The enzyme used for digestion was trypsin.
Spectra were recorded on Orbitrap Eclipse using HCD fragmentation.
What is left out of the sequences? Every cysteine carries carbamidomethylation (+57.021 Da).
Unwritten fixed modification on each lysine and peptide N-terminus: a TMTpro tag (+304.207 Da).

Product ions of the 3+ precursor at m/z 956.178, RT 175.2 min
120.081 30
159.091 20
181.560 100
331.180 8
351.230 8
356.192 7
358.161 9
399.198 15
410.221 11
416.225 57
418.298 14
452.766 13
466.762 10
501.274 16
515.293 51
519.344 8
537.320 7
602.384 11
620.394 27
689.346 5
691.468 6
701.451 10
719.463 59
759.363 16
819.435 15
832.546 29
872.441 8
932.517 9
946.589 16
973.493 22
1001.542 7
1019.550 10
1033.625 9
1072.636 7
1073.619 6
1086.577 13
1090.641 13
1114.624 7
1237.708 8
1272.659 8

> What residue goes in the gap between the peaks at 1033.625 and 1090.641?
The gap is 57.016, which matches glycine (G), residue mass 57.021.

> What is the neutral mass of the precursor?
Subtract 1.00728 from the m/z and multiply the result by 3: 2865.512 Da.

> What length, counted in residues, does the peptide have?
Number of residues: 23.

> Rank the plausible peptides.
1. LTTVLNSGFLDEWLTLEDVPSGR	firm, 99%

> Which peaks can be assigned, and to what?
y4	416.225
y5	515.293
y7	759.363
y8	872.441
y9	973.493
y10	1086.577
y11	1272.659
b1	418.298
b2	519.344
b3	620.394
b4	719.463
b5	832.546
b6	946.589
b7	1033.625
b8	1090.641
b9	1237.708
y4-NH3	399.198
b3-H2O	602.384
b4-H2O	701.451
b8-H2O	1072.636
b8-NH3	1073.619
a4	691.468
internal-LDE	358.161
Imm-F	120.081
Imm-W	159.091

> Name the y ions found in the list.
y4, y5, y7, y8, y9, y10 and y11.

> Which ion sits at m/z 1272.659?
The ion at m/z 1272.659 is y11, corresponding to the last 11 residues (WLTLEDVPSGR), charge 1+.

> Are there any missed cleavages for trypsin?
Count: 0.

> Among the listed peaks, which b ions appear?
b1, b2, b3, b4, b5, b6, b7, b8 and b9.